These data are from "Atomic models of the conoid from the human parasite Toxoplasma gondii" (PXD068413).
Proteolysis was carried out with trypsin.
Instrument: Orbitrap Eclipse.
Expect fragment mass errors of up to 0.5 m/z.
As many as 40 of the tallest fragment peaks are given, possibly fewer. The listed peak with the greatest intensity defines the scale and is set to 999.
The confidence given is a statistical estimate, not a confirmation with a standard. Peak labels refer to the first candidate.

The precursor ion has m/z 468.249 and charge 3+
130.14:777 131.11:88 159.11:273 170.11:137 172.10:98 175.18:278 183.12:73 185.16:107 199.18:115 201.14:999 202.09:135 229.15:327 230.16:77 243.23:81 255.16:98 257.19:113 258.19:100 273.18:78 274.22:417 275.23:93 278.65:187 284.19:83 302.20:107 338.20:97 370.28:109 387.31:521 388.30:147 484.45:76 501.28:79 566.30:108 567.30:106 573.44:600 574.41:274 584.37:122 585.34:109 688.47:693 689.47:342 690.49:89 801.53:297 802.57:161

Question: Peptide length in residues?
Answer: It contains 12 residues.

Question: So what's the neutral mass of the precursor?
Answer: The neutral mass is 1401.725 Da, from (m/z − 1.00728) × 3.

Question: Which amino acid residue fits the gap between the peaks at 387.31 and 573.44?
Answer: The difference is 186.13, which corresponds to tryptophan (W), residue mass 186.08.

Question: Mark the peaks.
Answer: 201.14 is a2 | 688.47 is y5 | 573.44 is y4 | 387.31 is y3 | 274.22 is y2 | 689.47 is y5 13C | 229.15 is b2 | 801.53 is y6 | 175.18 is y1 | 574.41 is y4 13C | 159.11 is imm W | 802.57 is y6 13C | 388.30 is y3 13C | 584.37 is b6-H2O | 257.19 is y2-NH3 | 370.28 is y3-NH3 | 501.28 is b5

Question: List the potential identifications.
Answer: DLGNTTLDWIVR, 99%

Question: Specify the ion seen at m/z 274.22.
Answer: m/z 274.22 is assigned as y2, that is, the last 2 residues (VR), charge 1+.

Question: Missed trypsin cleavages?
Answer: No.

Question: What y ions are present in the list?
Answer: y1, y2, y3, y4, y5 and y6.

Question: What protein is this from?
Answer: Myosin-A (O00934), residues 144 to 155 (not unique: other genes encoding it, 1).